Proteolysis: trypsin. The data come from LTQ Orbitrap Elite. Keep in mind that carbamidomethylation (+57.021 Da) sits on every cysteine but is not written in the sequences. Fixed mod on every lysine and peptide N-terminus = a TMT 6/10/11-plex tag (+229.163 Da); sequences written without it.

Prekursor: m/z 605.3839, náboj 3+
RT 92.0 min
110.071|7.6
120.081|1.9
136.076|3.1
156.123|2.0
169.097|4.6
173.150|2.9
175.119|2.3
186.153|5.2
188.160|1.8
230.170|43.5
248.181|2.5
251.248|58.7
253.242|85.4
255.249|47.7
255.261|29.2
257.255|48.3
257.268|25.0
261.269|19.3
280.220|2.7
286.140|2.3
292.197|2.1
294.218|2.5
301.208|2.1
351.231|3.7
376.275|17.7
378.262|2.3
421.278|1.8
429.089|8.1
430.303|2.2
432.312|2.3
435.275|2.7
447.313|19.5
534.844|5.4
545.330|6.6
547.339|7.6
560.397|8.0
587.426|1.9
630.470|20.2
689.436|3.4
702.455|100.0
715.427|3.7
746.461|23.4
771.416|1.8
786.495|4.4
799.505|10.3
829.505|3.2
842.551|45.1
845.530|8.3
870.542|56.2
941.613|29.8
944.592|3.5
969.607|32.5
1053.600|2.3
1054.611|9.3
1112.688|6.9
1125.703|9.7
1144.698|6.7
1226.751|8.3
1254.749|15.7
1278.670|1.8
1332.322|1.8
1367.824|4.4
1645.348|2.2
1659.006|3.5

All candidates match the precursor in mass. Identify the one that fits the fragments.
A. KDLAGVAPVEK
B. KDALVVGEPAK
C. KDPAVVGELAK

KDPAVVGELAK, labeled C.

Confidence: 99%
Assignments: intact tag 230.170 | int. VGE 286.140 | b1 2+ 294.218 | y1 376.275 | y2 447.313 | b6 2+ 534.844 | y3 560.397 | b1 587.426 | y4 689.436 | b2 702.455 | y5 746.461 | b3 799.505 | a4 842.551 | y6 845.530 | b4 870.542 | a5 941.613 | y7 944.592 | b5 969.607 | y9 1112.688 | b7 1125.703 | a8 1226.751 | b8 1254.749 | b9 1367.824